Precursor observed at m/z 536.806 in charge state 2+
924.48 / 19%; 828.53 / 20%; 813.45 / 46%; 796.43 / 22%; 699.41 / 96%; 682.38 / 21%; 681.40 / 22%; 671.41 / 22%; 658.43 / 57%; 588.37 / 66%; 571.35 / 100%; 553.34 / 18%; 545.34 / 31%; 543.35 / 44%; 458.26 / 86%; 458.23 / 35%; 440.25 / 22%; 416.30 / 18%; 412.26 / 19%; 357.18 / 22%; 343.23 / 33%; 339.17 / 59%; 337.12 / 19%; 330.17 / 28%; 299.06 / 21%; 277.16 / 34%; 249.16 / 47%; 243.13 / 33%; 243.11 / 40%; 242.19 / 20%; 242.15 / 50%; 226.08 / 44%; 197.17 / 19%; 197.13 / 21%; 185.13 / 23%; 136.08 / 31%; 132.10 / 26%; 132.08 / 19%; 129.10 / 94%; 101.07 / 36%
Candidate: KITDLQNQL (prob. 99%)
Mods: none | Theoretical neutral mass: 1071.5924 Da | Share of listed intensity explained: 52% | Protein match: Hyaluronan mediated motility receptor (HMMR, O75330) | Position in protein: 536-544 | Protein's organism: Homo sapiens | Observed mass: 1071.597 Da | Order not shown by the fragments: K1-I2
Peak annotations: y1 = 132.10, b2 = 242.19, b3 = 343.23, b4 = 458.26, b5 = 571.35, b6 = 699.41, b7 = 813.45, y2-H2O = 242.15, y2-NH3 = 243.13, y3-NH3 = 357.18, b4-H2O = 440.25, b5-H2O = 553.34, b6-H2O = 681.40, b6-NH3 = 682.38, b7-NH3 = 796.43, b8-NH3 = 924.48, a5 = 543.35, a6 = 671.41, int. ITD = 330.17, int. TDLQ = 458.23

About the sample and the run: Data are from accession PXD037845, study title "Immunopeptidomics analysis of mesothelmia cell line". Origin (species): Homo sapiens. Data were acquired on peptides that had not been treated with a protease. The instrument in this experiment was Orbitrap Fusion.